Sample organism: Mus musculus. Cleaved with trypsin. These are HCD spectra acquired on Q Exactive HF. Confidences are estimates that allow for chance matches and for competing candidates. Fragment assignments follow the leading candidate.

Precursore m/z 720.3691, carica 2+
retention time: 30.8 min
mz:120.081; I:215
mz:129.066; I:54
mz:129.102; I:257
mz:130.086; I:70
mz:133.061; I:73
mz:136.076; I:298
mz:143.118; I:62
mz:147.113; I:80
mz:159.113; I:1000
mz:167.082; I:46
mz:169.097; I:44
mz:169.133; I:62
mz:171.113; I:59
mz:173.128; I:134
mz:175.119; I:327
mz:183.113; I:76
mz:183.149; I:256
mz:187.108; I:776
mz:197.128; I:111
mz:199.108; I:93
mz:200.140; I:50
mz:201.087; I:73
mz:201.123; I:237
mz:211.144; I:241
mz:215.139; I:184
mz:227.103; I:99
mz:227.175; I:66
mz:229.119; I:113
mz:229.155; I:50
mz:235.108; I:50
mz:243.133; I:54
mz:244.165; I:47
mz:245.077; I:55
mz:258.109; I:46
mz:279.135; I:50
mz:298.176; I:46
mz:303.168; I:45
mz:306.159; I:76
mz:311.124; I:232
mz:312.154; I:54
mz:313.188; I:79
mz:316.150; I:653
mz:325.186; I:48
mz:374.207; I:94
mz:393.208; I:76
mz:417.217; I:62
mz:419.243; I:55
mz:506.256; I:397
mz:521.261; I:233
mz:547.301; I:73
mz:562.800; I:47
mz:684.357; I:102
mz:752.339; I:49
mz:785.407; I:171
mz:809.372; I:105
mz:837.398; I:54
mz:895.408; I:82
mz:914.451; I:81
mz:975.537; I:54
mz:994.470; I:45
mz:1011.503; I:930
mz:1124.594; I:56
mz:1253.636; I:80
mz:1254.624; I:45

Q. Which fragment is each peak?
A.
175.119: y1
419.243: y3
547.301: y4
684.357: y5
785.407: y6
393.208: y6++
914.451: y7
1011.503: y8
506.256: y8++
1124.594: y9
562.800: y9++
1253.636: y10
187.108: b2
316.150: b3
994.470: y8-NH3
169.097: b2-H2O
159.113: a2
183.149: int(LP-CO)
199.108: int(PE-CO)
201.123: int(VE-CO)
211.144: int(LP)
215.139: int(EL-CO)
227.103: int(PE)
229.119: int(VE)
243.133: int(EL)

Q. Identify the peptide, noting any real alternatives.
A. SVELPETHQMLR (secure, 99%)

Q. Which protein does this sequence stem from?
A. Short-chain specific acyl-CoA dehydrogenase, mitochondrial (Acads, Q07417), residues 31 to 42.

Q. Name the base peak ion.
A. m/z 159.113, ion a2, the first 2 residues (SV), charge 1+, minus CO.

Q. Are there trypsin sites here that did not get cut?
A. Missed sites: 0.